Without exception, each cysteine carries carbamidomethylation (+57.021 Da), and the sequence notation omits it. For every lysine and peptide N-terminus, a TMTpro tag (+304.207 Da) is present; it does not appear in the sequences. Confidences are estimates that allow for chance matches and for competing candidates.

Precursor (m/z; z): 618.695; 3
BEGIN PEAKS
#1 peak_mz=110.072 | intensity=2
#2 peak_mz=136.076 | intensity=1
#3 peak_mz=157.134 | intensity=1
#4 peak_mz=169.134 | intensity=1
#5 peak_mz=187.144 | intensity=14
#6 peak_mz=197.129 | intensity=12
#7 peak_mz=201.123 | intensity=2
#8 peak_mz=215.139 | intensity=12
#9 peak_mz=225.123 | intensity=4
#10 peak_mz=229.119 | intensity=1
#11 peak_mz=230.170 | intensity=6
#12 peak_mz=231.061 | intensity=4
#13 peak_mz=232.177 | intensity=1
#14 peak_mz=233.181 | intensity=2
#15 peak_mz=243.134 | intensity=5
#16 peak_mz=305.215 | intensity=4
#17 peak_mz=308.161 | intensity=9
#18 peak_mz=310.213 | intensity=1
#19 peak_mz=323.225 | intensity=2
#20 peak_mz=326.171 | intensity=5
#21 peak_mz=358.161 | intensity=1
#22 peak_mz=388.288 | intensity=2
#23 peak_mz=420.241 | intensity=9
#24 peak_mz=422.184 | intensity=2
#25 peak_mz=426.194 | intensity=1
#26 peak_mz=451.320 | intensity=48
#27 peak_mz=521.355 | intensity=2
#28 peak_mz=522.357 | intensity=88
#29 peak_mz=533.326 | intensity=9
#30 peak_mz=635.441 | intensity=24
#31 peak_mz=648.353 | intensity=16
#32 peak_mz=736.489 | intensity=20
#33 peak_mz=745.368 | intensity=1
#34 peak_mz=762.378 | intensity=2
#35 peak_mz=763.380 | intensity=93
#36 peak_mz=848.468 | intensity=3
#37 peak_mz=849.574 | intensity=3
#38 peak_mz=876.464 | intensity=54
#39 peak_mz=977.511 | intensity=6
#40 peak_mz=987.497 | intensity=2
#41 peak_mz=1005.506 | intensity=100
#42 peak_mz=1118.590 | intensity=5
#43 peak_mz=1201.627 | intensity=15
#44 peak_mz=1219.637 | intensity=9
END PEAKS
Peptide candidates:
  DIDDLEITLAK (prob. 50%)
  DIDDLELTLAK (prob. 50%)
Measured neutral mass: 1853.063 Da
Identified fragments (first sequence):
187.144	internal IT-28
197.129	internal IT-18
201.123	internal ID-28
215.139	internal IT
225.123	internal LE-18
229.119	internal ID
231.061	internal DD
243.134	internal LE
305.215	tag ion
358.161	internal DLE
420.241	b(1)
451.320	y(1)
522.357	y(2)
533.326	b(2)
635.441	y(3)
648.353	b(3)
736.489	y(4)
745.368	b(4)-18
763.380	b(4)
848.468	a(5)
849.574	y(5)
876.464	b(5)
977.511	a(6)
987.497	b(6)-18
1005.506	b(6)
1118.590	b(7)
1201.627	b(8)-18
1219.637	b(8)

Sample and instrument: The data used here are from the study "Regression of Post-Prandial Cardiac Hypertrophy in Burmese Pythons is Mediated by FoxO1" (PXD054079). Species: Python bivittatus. Experimental condition: material: heart ventricle tissue; mixed: pooled feeding timepoints (TMT multiplex). Proteins were subjected to digestion with trypsin. Instrument = Q Exactive HF-X. Fragment peaks have been charge-reduced to 1+ wherever their charge could be determined.